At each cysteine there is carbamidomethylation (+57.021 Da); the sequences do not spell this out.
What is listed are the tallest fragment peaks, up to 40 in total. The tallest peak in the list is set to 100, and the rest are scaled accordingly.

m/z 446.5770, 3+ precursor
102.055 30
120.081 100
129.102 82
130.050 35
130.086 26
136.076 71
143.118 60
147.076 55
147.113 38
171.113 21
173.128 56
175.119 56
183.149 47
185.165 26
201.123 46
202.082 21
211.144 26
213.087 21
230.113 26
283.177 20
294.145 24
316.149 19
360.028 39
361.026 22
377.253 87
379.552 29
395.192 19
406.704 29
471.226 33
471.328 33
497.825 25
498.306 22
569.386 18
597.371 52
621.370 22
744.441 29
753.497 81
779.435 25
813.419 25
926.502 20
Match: SNPLLAETSHLR
P(correct): 70%
Close rivals: TVMSLTATLMAAK, probability 10%
Fragment assignments (first sequence): 102.055 = immonium E, 175.119 = y1, 202.082 = b2, 379.552 = y10(3+), 395.192 = b4-17, 813.419 = y7, 926.502 = y8

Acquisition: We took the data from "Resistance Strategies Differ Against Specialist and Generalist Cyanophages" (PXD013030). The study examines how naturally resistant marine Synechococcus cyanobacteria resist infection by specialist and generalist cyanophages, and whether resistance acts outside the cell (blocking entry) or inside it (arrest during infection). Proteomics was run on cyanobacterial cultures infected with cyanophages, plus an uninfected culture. Experimental condition: organism: Synechococcus; treatment: uninfected. Enzyme used for proteolysis: trypsin. For these measurements the instrument was Q Exactive and fragmentation was done by HCD.